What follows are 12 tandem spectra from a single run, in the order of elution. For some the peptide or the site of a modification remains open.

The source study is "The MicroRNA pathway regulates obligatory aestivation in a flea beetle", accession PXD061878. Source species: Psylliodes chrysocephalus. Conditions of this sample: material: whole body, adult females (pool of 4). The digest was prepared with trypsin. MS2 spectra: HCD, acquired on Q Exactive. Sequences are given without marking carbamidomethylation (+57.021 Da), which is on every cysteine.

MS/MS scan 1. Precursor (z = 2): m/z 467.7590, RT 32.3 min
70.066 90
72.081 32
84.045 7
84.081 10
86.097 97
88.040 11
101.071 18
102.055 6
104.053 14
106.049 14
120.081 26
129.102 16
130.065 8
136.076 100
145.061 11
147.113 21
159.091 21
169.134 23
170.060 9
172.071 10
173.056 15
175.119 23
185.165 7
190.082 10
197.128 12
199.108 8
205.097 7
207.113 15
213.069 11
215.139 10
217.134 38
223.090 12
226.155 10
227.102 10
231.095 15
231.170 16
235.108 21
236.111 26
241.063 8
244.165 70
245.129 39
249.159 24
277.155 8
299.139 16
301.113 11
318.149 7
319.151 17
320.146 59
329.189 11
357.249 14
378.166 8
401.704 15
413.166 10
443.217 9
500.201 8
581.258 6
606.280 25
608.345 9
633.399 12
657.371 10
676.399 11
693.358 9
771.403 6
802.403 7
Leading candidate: DGQYLLPK at M+1 [0.70]; alternatively anything else [0.30]
Observed mass: 933.503 Da (M+1 peak)
Interpreted peaks:
- immonium P, 70.066
- immonium Q-NH3, 84.045
- immonium K-NH3, 84.081
- immonium L/I, 86.097
- a1, 88.040
- immonium Q, 101.071
- y1-H2O, 129.102
- immonium Y, 136.076
- a2, 145.061
- y1, 147.113
- b2, 173.056
- y2-H2O, 226.155
- y2, 244.165
- b3, 301.113
- y3, 357.249
- y5, 633.399

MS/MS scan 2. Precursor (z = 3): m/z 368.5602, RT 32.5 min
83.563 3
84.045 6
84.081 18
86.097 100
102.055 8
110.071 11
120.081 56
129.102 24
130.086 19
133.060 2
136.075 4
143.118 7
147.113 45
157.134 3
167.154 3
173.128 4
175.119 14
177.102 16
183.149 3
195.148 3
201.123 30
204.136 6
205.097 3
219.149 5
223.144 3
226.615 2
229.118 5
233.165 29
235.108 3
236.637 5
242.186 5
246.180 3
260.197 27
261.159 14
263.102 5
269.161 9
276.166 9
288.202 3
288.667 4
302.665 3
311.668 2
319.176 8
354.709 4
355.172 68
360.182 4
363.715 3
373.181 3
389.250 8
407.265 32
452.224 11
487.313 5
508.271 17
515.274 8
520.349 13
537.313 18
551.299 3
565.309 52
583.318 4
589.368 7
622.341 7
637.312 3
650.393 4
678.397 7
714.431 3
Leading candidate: ESRPLLFIK at M+1 [0.99]
Source protein: Inter-alpha-trypsin inhibitor heavy chain H4-like (PSYICH_LOCUS13579, A0A9P0D302)
Observed mass: 1102.659 Da (M+1 peak)
Interpreted peaks:
- immonium E-H2O, 84.045
- immonium K-NH3, 84.081
- immonium L/I, 86.097
- a1, 102.055
- immonium F, 120.081
- y1-H2O, 129.102
- y1-NH3, 130.086
- y1, 147.113
- y3²⁺, 204.136
- b4-H2O²⁺, 226.615
- internal-LF-CO, 233.165
- y2-H2O, 242.186
- y2, 260.197
- internal-LF, 261.159
- b3-H2O, 355.172
- b3, 373.181
- y3, 407.265
- b4-H2O, 452.224
- y8²⁺, 487.313
- y4, 520.349
- b5-H2O, 565.309
- b5, 583.318
- b6-H2O, 678.397

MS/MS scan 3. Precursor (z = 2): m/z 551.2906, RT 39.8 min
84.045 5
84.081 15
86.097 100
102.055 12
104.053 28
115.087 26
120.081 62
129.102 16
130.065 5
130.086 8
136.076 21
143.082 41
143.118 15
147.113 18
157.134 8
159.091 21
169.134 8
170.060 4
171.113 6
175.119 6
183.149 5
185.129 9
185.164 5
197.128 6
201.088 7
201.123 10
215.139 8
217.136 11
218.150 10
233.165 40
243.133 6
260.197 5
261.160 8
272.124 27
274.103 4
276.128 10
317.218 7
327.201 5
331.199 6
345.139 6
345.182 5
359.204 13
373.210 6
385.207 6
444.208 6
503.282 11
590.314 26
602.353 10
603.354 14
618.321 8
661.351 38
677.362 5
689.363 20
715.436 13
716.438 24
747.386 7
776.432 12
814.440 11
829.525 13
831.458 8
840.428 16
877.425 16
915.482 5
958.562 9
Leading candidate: WTN[Deamidated]NLLPSR [0.25]; alternatively WTNN[Deamidated]LLPSR [0.25]; alternatively anything else [0.50]
Positional isomers that this scan does not fully resolve.
Observed mass: 1100.567 Da
Interpreted peaks (first sequence):
- immonium L/I, 86.097
- immonium W, 159.091
- y1, 175.119
- y3, 359.204
- y7, 814.440
- b7, 840.428
- y8, 915.482

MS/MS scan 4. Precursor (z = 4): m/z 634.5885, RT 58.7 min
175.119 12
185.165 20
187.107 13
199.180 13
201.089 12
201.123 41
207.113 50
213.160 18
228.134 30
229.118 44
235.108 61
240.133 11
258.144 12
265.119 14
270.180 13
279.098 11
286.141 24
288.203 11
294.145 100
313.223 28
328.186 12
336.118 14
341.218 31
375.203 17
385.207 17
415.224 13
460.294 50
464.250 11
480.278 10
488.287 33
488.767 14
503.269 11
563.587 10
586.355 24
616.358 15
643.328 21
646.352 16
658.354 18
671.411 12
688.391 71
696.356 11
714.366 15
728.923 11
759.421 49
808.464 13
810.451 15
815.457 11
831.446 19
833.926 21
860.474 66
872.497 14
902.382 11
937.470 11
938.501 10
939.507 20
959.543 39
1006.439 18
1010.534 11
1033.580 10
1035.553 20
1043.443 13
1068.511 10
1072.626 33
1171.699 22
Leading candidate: VEVSIDAAEYDGIVLVTAPGHHLK at M+2 [0.99]
Source protein: Cytosol aminopeptidase domain-containing protein (PSYICH_LOCUS10985, A0A9P0D4G5)
Observed mass: 2534.325 Da (M+2 peak)
Interpreted peaks:
- a2, 201.123
- b2, 229.118
- internal-GIV, 270.180
- internal-DGI, 286.141
- b3, 328.186
- internal-YDG, 336.118
- internal-DGIV, 385.207
- b4, 415.224
- y9²⁺, 480.278
- y11²⁺, 586.355
- b6, 643.328
- y13²⁺, 671.411
- y6, 688.391
- b7-H2O, 696.356
- b7, 714.366
- y14²⁺, 728.923
- y7, 759.421
- y15²⁺, 810.451
- y8, 860.474
- y9, 959.543
- y10, 1072.626
- y11, 1171.699

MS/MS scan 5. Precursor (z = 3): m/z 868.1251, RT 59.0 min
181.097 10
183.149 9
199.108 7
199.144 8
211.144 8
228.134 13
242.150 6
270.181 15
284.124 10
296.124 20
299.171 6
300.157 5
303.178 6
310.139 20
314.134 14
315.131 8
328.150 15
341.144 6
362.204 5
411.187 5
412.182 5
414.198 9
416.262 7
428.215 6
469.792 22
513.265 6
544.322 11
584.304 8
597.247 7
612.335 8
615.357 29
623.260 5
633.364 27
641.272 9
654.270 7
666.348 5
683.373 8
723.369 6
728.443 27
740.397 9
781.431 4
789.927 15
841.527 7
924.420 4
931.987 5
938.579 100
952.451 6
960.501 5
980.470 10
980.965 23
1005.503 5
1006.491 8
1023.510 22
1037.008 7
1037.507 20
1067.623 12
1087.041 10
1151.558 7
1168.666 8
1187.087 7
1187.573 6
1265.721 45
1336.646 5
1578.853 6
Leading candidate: VVAVNEAGPGEPSEPTEPIIAQLQR at M+1 [0.99]
Source protein: non-specific serine/threonine protein kinase (PSYICH_LOCUS4557, A0A9P0CR31)
Observed mass: 2601.353 Da (M+1 peak)
Interpreted peaks:
- internal-PT-H2O, 181.097
- internal-PI-CO, 183.149
- internal-PT, 199.108
- b2, 199.144
- internal-PI, 211.144
- internal-QL, 242.150
- b3, 270.181
- internal-PGE, 284.124
- internal-EPS-H2O, 296.124
- y2, 303.178
- internal-EPT-H2O, 310.139
- internal-EPS, 314.134
- internal-NEA, 315.131
- internal-EPT, 328.150
- internal-GPGE, 341.144
- internal-PSEP, 411.187
- internal-AVNE, 414.198
- y3, 416.262
- y8²⁺, 469.792
- y4, 544.322
- internal-PGEPSE, 597.247
- b6, 612.335
- y5, 615.357
- y11²⁺, 633.364
- b7-NH3, 666.348
- b7, 683.373
- b8-NH3, 723.369
- y6, 728.443
- b8, 740.397
- y14²⁺, 789.927
- y7, 841.527
- y8, 938.579
- b11-H2O, 1005.503
- b11-NH3, 1006.491
- b11, 1023.510
- y9, 1067.623
- y10, 1168.666
- y11, 1265.721
- b14, 1336.646
- y14, 1578.853

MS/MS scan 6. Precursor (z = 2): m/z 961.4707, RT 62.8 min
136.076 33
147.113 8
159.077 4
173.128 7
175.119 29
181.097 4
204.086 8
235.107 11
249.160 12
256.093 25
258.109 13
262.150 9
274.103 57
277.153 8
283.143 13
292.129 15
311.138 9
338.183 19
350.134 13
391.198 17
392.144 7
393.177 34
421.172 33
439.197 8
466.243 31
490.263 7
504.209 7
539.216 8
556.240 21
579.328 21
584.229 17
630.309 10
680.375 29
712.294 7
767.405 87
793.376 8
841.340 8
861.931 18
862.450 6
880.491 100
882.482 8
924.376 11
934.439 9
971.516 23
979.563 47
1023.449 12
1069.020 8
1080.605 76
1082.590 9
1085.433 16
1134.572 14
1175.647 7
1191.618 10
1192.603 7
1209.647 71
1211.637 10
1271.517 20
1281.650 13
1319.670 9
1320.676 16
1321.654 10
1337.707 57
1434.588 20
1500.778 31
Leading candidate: ASDFYQETVLSTIQYR at M+1 [0.99]
Source protein: Cytochrome P450 (PSYICH_LOCUS2477, A0A9P0CK57)
Observed mass: 1920.927 Da (M+1 peak)
Interpreted peaks:
- immonium Y, 136.076
- b2, 159.077
- y1, 175.119
- b3-H2O, 256.093
- internal-QE, 258.109
- b3, 274.103
- internal-FY-CO, 283.143
- internal-YQ, 292.129
- internal-FY, 311.138
- y2, 338.183
- internal-SDF, 350.134
- a4, 393.177
- b4, 421.172
- internal-FYQ, 439.197
- y3, 466.243
- a5, 556.240
- y4, 579.328
- b5, 584.229
- y5, 680.375
- b6, 712.294
- y6, 767.405
- b7, 841.340
- y7, 880.491
- b8-H2O, 924.376
- y8, 979.563
- b9-H2O, 1023.449
- y9, 1080.605
- y10, 1209.647
- y11-NH3, 1320.676
- y11, 1337.707
- y12, 1500.778

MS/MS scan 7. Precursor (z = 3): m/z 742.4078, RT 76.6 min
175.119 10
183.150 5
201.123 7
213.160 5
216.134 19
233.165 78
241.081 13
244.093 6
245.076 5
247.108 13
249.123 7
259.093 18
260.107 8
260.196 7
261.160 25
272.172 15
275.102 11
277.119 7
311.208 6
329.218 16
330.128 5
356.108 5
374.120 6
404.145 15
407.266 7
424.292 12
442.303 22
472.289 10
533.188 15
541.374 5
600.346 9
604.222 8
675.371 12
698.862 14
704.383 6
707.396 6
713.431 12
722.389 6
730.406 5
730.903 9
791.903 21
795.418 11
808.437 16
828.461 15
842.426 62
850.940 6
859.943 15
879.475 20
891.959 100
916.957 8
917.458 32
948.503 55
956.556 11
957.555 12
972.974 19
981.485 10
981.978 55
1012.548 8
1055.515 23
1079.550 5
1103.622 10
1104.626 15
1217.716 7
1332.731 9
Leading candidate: LSKIVTWMQSWIRGYLSR at M+1 [0.90]
Source protein: Myosin heavy chain, muscle (PSYICH_LOCUS1747, A0A9P0CBR1)
Observed mass: 2224.202 Da (M+1 peak)
Interpreted peaks:
- y1, 175.119
- b2, 201.123
- b3-H2O, 311.208
- b3, 329.218
- b4-H2O, 424.292
- b4, 442.303
- b5, 541.374
- y16³⁺, 675.371
- y11²⁺, 698.862
- y17³⁺, 704.383
- y12²⁺, 791.903
- y13²⁺, 842.426
- y14²⁺, 891.959
- y15²⁺, 948.503
- y16²⁺, 1012.548

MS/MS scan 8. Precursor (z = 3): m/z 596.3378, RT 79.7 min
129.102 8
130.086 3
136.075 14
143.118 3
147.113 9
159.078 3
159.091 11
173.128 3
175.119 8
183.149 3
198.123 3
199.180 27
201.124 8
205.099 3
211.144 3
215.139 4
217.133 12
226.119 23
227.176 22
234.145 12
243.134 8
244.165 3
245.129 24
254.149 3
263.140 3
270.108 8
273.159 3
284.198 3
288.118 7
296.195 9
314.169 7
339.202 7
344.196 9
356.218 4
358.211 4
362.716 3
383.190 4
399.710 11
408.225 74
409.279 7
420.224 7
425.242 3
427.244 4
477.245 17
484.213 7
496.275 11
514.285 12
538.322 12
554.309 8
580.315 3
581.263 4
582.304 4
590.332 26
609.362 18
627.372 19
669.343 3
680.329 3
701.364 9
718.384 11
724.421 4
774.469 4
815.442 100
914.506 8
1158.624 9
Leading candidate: ILEASLPFVPQLGWSK at M+2 [0.99]
Source protein: Ubiquinone biosynthesis protein (PSYICH_LOCUS2967, A0A9P0G906)
Observed mass: 1785.992 Da (M+2 peak)
Interpreted peaks:
- y1-H2O, 129.102
- y1-NH3, 130.086
- y1, 147.113
- internal-AS, 159.078
- immonium W, 159.091
- internal-SL-CO, 173.128
- internal-LP-CO, 183.149
- internal-PQ-CO, 198.123
- a2, 199.180
- internal-SL, 201.124
- internal-LP, 211.144
- internal-LE-CO, 215.139
- internal-PF-CO, 217.133
- internal-PQ, 226.119
- b2, 227.176
- y2, 234.145
- internal-LE, 243.134
- internal-PF, 245.129
- internal-EAS-H2O, 270.108
- internal-EAS, 288.118
- internal-LEA, 314.169
- internal-PQL, 339.202
- internal-PFV, 344.196
- b3, 356.218
- internal-LPF, 358.211
- y7-NH3²⁺, 399.710
- y7²⁺, 408.225
- y3, 420.224
- y4, 477.245
- b5-H2O, 496.275
- b5, 514.285
- internal-PQLGW, 582.304
- y5, 590.332
- b6-H2O, 609.362
- b6, 627.372
- y6-NH3, 701.364
- y6, 718.384
- b7, 724.421
- y7, 815.442
- y8, 914.506
- y10, 1158.624

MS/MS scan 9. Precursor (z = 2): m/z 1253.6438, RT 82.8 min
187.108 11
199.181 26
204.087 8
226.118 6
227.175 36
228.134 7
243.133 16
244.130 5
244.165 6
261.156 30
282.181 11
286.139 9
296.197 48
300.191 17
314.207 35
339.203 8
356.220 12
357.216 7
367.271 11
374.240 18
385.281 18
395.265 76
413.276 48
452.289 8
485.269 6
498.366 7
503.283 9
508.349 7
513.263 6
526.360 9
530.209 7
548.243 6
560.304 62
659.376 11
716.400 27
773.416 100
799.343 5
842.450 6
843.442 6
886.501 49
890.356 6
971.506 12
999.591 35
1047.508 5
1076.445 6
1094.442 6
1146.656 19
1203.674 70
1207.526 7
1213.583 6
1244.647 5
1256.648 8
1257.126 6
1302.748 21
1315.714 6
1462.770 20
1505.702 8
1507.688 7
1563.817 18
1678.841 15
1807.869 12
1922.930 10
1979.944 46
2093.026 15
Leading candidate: LISVIGDEDTCVGFLLGGVGEINK at M+1 [0.99]
Source protein: V-type proton ATPase subunit F (PSYICH_LOCUS2141, A0A9P0G843)
Observed mass: 2505.273 Da (M+1 peak)
Interpreted peaks:
- internal-SV, 187.108
- a2, 199.181
- b2, 227.175
- internal-IN, 228.134
- internal-EI, 243.133
- y2-NH3, 244.130
- y2, 261.156
- internal-ISV-H2O, 282.181
- internal-IGD, 286.139
- b3-H2O, 296.197
- internal-ISV, 300.191
- b3, 314.207
- y3-NH3, 357.216
- y3, 374.240
- a4, 385.281
- b4-H2O, 395.265
- b4, 413.276
- y4-H2O, 485.269
- a5, 498.366
- y4, 503.283
- b5-H2O, 508.349
- b5, 526.360
- y5, 560.304
- y6, 659.376
- y7, 716.400
- y8, 773.416
- y9, 886.501
- y10, 999.591
- y11, 1146.656
- y12, 1203.674
- precursor-NH3²⁺, 1244.647
- y13, 1302.748
- y14, 1462.770
- y15, 1563.817
- y16, 1678.841
- y18, 1922.930
- y19, 1979.944
- y20, 2093.026

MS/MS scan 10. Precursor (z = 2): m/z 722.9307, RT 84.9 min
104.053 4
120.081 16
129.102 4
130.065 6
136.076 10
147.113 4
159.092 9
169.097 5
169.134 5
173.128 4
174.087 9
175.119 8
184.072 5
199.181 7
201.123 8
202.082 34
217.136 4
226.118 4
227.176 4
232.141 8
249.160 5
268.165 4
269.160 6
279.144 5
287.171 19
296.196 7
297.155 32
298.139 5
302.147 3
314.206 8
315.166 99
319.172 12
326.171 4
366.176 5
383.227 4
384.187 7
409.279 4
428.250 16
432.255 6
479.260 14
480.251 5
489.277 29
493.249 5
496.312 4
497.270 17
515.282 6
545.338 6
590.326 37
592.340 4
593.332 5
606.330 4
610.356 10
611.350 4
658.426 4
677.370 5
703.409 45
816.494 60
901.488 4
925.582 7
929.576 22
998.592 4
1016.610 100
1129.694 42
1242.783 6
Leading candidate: NSLISILLTGLSGR at M+1 [0.99]
Source protein: Proteasome-associated protein ECM29 homolog (PSYICH_LOCUS12830, A0A9P0D5U3)
Observed mass: 1443.847 Da (M+1 peak)
Interpreted peaks:
- internal-SL-CO, 173.128
- a2, 174.087
- y1, 175.119
- b2-H2O, 184.072
- internal-LI-CO, 199.181
- internal-SL, 201.123
- b2, 202.082
- internal-LI, 227.176
- y2, 232.141
- a3, 287.171
- internal-SLI-H2O, 296.196
- b3-H2O, 297.155
- b3-NH3, 298.139
- y3-NH3, 302.147
- internal-SLI, 314.206
- b3, 315.166
- y3, 319.172
- b4, 428.250
- y4, 432.255
- y5, 489.277
- b5-H2O, 497.270
- b5, 515.282
- y6, 590.326
- b6-H2O, 610.356
- y7, 703.409
- y8, 816.494
- y9, 929.576
- y10-H2O, 998.592
- y10, 1016.610
- y11, 1129.694
- y12, 1242.783

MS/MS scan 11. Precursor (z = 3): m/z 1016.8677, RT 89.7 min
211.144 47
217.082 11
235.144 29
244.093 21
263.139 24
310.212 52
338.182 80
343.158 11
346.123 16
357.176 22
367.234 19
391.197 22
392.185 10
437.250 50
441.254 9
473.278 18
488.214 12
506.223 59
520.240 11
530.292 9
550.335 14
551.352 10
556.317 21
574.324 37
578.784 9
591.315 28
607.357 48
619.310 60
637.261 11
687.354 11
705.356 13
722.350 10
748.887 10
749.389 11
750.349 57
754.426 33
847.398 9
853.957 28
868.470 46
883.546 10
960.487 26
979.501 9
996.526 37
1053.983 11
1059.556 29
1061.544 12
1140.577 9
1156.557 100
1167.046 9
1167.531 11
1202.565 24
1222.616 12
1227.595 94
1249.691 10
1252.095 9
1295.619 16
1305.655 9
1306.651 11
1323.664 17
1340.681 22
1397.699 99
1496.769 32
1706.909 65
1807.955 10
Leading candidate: YVQDIMPIVYTP[Oxidation]IVGLACQNFGLVYR at M+3 [0.90]
Source protein: Malic enzyme (PSYICH_LOCUS2304, A0A9P0CJJ4)
Observed mass: 3047.581 Da (M+3 peak)
Interpreted peaks:
- internal-PI, 211.144
- a2, 235.144
- internal-QD, 244.093
- b2, 263.139
- internal-PIV, 310.212
- y2, 338.182
- internal-QDI, 357.176
- b3, 391.197
- y3, 437.250
- internal-MPIV, 441.254
- internal-PIVY, 473.278
- b4-H2O, 488.214
- b4, 506.223
- y4, 550.335
- internal-PIVYT, 574.324
- y9²⁺, 578.784
- a5, 591.315
- y5, 607.357
- b5, 619.310
- a6, 722.350
- y13²⁺, 748.887
- y13²⁺ isotope, 749.389
- b6, 750.349
- y6, 754.426
- b7, 847.398
- y7, 868.470
- b8, 960.487
- y8-NH3, 979.501
- y8, 996.526
- b9, 1059.556
- y9, 1156.557
- b10, 1222.616
- y10, 1227.595
- b11-H2O, 1305.655
- b11-H2O isotope, 1306.651
- b11, 1323.664
- y11, 1340.681
- y12, 1397.699
- y13, 1496.769

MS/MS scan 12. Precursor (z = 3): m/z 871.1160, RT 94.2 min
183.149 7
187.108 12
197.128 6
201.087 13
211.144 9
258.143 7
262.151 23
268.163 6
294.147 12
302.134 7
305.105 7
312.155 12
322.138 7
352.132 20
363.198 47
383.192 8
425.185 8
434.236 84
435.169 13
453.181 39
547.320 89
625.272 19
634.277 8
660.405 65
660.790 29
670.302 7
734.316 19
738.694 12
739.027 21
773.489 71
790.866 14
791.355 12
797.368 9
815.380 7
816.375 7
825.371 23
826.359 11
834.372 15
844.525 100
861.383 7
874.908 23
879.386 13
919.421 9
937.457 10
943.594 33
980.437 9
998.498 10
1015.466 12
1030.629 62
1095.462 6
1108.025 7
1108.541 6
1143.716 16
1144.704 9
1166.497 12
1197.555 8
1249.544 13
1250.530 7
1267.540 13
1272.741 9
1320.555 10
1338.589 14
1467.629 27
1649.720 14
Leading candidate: MGYTPDTLTDATAELSVALLLATSR at M+1 [0.99]
Source protein: Glyoxylate reductase/hydroxypyruvate reductase (PSYICH_LOCUS15204, A0A9P0DAR6)
Observed mass: 2610.326 Da (M+1 peak)
Interpreted peaks:
- internal-SV, 187.108
- internal-AE, 201.087
- internal-SVA, 258.143
- y2, 262.151
- internal-TAE, 302.134
- internal-GYT, 322.138
- b3, 352.132
- y3, 363.198
- a4, 425.185
- y4, 434.236
- b4-H2O, 435.169
- b4, 453.181
- y5, 547.320
- y6, 660.405
- y7, 773.489
- y8, 844.525
- b8-H2O, 861.383
- b8, 879.386
- y9, 943.594
- b9, 980.437
- y10, 1030.629
- b10, 1095.462
- y11, 1143.716
- b11, 1166.497
- b12-H2O, 1249.544
- b12, 1267.540
- y12, 1272.741
- b13, 1338.589
- b14, 1467.629